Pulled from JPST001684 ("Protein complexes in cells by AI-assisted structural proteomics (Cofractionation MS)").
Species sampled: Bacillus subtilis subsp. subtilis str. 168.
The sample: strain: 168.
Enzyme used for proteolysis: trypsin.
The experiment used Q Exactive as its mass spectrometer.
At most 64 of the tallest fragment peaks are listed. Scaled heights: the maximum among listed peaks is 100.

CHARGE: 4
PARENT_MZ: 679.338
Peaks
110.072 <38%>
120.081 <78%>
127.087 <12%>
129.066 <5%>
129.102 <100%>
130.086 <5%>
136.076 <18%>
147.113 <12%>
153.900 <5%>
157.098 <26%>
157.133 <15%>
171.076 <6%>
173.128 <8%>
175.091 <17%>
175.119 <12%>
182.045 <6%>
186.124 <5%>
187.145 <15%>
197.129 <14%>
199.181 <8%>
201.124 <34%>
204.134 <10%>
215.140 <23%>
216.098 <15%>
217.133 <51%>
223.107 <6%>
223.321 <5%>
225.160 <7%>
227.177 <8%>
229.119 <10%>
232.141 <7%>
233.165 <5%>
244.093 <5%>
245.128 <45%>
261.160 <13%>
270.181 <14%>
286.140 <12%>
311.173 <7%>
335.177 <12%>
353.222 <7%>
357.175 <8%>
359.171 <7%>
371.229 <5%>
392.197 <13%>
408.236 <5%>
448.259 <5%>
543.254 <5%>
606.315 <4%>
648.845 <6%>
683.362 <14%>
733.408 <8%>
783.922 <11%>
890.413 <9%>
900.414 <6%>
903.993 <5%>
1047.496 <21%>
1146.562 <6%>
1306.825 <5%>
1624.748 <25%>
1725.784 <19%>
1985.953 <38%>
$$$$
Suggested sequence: GVITNPFFLTPDHQ(deam)VFDAEHLMGK, leaning, 75%; GVITN(deam)PFFLTPDHQVFDAEHLMGK, doubtful, 15%
From protein: Inosine-5'-monophosphate dehydrogenase (guaB, P21879)
Location: 94-117
Organism: Bacillus subtilis
Annotated peaks, taking the likeliest candidate: imm H 110.072 | imm F 120.081 | a2 129.102 | y1-NH3 130.086 | y1 147.113 | b2 157.098 | y2-H2O 186.124 | int. IT-CO 187.145 | int. IT-H2O 197.129 | int. Q(deam)V-CO 201.124 | y2 204.134 | int. IT 215.140 | int. TN 216.098 | int. PF-CO 217.133 | int. Q(deam)V 229.119 | int. FL-CO 233.165 | int. PF 245.128 | int. FL 261.160 | b3 270.181 | y3 335.177 | b4-H2O 353.222 | int. NPF 359.171 | b4 371.229 | int. PFF 392.197 | y4 448.259 | y8 900.414 | y9 1047.496 | y10 1146.562 | y14 1624.748 | y15 1725.784 | y17 1985.953